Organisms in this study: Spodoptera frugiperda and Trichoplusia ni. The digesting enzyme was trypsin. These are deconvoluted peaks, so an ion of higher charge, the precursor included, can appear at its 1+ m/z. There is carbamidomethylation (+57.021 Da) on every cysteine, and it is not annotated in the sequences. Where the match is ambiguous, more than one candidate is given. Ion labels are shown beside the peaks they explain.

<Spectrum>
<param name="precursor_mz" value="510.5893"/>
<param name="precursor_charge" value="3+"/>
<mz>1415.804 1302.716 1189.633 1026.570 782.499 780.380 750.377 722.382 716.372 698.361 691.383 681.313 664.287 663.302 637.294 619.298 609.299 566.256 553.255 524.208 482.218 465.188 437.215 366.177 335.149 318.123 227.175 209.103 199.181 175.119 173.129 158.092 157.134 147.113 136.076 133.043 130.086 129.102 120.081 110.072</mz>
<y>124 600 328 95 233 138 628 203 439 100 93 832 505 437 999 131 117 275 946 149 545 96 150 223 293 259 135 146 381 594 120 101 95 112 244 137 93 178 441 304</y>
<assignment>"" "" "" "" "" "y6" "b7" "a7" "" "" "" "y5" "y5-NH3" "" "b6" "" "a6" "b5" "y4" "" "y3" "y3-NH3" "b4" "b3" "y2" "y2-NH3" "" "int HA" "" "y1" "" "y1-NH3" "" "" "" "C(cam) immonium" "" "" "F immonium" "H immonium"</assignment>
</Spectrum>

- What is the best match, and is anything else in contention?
  LDHAEALVQAFCR
Confidence in the match: 0.99
Alternative assignments: nothing close

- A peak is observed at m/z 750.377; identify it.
  What appears at m/z 750.377 is b7, namely the first 7 residues (LDHAEAL), charge 1+.